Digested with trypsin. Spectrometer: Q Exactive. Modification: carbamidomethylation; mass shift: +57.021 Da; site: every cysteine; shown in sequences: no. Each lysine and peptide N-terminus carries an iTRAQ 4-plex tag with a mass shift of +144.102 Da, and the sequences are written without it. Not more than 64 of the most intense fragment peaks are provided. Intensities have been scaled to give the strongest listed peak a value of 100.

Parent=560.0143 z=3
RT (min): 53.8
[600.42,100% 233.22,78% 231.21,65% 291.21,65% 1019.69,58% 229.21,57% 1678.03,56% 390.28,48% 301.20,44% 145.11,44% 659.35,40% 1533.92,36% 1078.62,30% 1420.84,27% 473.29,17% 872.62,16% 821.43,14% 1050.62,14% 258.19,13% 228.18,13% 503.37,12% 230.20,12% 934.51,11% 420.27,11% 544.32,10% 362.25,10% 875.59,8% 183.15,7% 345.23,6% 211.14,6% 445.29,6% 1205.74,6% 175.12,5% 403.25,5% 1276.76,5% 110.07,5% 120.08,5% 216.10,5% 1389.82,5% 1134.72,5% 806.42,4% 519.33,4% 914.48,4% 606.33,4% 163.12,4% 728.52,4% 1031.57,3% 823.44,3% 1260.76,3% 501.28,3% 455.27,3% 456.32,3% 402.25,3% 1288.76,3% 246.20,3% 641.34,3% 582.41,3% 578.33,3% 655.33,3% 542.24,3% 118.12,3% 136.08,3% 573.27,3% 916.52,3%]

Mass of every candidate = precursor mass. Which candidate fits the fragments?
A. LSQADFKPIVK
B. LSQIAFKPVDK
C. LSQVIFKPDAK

The answer is A, LSQADFKPIVK. Matched b and y ions: 17 for A, 6 for B and 7 for C.

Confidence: 0.99
Annotation: 120.08 (F immonium) | 145.11 (intact tag) | 183.15 (internal-PI-CO) | 211.14 (internal-PI) | 216.10 (internal-SQ) | 230.20 (a(1)+) | 258.19 (b(1)+) | 291.21 (y(1)+) | 345.23 (b(2)+) | 390.28 (y(2)+) | 420.27 (internal-FK) | 445.29 (a(3)+) | 455.27 (b(3)-H2O+) | 473.29 (b(3)+) | 503.37 (y(3)+) | 544.32 (b(4)+) | 582.41 (y(4)-H2O+) | 600.42 (y(4)+) | 606.33 (internal-ADFK) | 641.34 (b(5)-H2O+) | 659.35 (b(5)+) | 806.42 (b(6)+) | 872.62 (y(5)+) | 1019.69 (y(6)+) | 1050.62 (a(7)+) | 1078.62 (b(7)+) | 1134.72 (y(7)+) | 1205.74 (y(8)+) | 1288.76 (b(9)+) | 1420.84 (y(10)+) | 1678.03 (p+)